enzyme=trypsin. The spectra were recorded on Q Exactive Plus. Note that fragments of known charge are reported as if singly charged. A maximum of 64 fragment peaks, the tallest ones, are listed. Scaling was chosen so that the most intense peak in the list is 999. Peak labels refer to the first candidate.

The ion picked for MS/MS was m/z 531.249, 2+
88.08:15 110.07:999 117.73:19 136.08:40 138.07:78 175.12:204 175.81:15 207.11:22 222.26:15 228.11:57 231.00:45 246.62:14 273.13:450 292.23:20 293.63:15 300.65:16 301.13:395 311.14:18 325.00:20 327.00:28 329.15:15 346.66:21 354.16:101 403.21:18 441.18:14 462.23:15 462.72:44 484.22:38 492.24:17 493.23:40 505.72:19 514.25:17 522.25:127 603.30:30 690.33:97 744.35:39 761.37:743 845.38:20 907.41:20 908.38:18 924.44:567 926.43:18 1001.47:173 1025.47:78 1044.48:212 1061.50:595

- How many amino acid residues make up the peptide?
  8 residues.

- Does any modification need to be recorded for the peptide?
  No, there is none to report.

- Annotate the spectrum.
  H immonium (110.07); y6 (761.37); prec (1061.50); y7 (924.44); a2 (273.13); b2 (301.13); y1 (175.12); b3-18 (354.16); y5 (690.33); y7^2+ (462.72); Y immonium (136.08); y6-17 (744.35); y4 (603.30); y7-17 (907.41)

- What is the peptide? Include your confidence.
  HYASYHQR 99%

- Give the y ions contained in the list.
  y1, y4, y5, y6 and y7.

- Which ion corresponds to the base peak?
  The ion observed at m/z 110.07 is H immonium. It represents the immonium ion of histidine.

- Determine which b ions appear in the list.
  b2.